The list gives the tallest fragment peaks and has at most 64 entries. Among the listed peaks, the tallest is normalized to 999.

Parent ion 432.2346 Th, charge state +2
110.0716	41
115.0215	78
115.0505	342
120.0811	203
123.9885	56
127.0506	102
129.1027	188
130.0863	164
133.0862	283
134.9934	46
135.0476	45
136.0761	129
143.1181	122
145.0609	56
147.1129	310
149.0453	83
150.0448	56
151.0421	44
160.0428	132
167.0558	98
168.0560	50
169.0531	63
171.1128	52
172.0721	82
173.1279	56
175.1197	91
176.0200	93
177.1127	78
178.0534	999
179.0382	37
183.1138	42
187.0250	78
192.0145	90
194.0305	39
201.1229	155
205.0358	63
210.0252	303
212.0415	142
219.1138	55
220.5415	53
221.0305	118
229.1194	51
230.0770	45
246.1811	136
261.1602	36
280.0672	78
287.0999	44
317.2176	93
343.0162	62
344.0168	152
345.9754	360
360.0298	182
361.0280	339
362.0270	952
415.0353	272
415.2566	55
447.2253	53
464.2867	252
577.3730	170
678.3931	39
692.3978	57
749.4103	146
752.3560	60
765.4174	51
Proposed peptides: {"GGGDLFAVK": "99%"}
Chemical formula: C39H62N10O12; Intensity explained: 25%; Observed mass: 862.455 Da; Stretches of unproven order: none
Fragment assignments:
  115.0505 b2
  147.1129 y1
  464.2867 y4
  120.0811 imm F
  129.1027 y1-H2O
  577.3730 y5
  130.0863 y1-NH3
  749.4103 y7
  246.1811 y2
  317.2176 y3
  172.0721 b3
  692.3978 y6
  447.2253 internal-DLFA
  230.0770 internal-GGD
  287.0999 b4

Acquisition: Proteolysis was carried out with trypsin. Tandem mass spectra were obtained on Orbitrap Fusion. Where isotope peaks gave a fragment's charge, it was converted to its singly charged m/z.